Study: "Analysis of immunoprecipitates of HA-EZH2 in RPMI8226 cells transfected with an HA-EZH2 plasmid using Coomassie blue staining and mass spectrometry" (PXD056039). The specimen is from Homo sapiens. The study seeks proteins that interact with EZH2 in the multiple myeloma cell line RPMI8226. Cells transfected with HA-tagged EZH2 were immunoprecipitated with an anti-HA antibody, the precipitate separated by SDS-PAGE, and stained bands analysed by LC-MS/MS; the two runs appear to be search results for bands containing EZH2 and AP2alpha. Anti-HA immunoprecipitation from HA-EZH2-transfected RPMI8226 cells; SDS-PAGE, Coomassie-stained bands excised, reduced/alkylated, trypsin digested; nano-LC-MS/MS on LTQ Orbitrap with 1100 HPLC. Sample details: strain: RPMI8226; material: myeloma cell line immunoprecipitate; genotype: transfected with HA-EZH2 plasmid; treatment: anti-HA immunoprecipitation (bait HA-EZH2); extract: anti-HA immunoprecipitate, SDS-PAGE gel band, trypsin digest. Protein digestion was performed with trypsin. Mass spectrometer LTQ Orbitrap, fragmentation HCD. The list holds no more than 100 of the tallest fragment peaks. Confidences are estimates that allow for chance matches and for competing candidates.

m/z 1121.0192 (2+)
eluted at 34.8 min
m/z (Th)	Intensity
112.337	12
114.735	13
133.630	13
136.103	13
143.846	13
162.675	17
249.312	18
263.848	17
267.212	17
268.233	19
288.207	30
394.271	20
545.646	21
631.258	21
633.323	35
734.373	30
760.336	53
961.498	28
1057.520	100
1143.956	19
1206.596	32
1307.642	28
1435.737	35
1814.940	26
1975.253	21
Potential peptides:
- NISQDM[Oxidation]TQTSGTNLTSEELR (confidence 0.90)
Mods: oxidation on M6 | Monoisotopic mass: 2240.0227 Da | Precursor mass error: +0.5 ppm | Bond coverage: 6 of 19 | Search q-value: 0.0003 | Source protein: Ataxin-3 (ATXN3, P54252) | Protein's organism: Homo sapiens | Order taken from the database: N1-Q8, S10-T12, N13-L14, S16-E18, L19-R20
Explained peaks: 288.21 y2 +LR, 633.32 y5 +SEE, 734.37 y6 +T, 961.50 y8 +NL, 1206.60 y11 +SGT, 1307.64 y12 +T